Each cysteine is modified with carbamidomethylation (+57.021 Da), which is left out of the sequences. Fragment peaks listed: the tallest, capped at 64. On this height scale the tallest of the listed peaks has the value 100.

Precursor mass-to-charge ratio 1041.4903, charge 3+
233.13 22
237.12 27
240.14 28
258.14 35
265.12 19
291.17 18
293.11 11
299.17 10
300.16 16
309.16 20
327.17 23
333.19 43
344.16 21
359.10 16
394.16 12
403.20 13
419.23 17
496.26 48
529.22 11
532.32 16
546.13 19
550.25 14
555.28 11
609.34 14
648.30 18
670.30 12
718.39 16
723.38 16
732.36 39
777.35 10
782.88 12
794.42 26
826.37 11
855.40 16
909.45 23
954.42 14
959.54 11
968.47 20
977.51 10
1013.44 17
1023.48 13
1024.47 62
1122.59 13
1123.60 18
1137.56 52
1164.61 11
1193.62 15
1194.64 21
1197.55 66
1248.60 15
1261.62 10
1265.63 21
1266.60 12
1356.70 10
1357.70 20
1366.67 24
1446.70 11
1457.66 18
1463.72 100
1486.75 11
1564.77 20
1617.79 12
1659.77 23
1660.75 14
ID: GVTYEFEQKDPYTTPTQLDDANIYWK
Confidence: near certain, 99%
PTMs: none
Molecular formula: C143H204N32O47
Monoisotopic mass: 3121.4557 Da
Error: -2.1 ppm
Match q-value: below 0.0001
Protein match: N-acyl-aliphatic-L-amino acid amidohydrolase (101745900, A0A8R2C5Q7)
Residues: 302-327
Protein's organism: Bombyx mori
Order not fixed by the main ion series: G1-T3, Y4-E5, F6-E7, K9-D10, P11-Y12, W25-K26
Fragment ions: y2 +WK (333.19), y3 +Y (496.26), y4 +I (609.34), y5 +N (723.38), y6 +A (794.42), y7 +D (909.45), y8 +D (1024.47), y9 +L (1137.56), y10 +Q (1265.63), y11 +T (1366.67), y12 +P (1463.72), y12²⁺ (732.36), y13 +T (1564.77), y13²⁺ (782.88), b3 +GVT (258.14), b5 +YE (550.25), b7 +FE (826.37), b8 +Q (954.42), b10 +KD (1197.55), b12 +PY (1457.66), b14 +TT (1659.77), y10-NH3 (1248.60), y12-NH3 (1446.70), b3-H2O (240.14), b4-H2O (403.20), int. TY-CO (237.12), int. TY (265.12), int. YE (293.11), int. ANI (299.17), int. TTP (300.16), int. PTQ-H2O (309.16), int. PTQ (327.17), int. TYE (394.16), int. PTQLD (555.28), int. PTQLDD (670.30)

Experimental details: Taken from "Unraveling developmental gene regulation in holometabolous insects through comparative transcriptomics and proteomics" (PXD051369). The biological source of the sample is Bombyx mori. The protein sample was treated with trypsin for digestion. Recorded with HCD fragmentation (instrument: Orbitrap Exploris 480).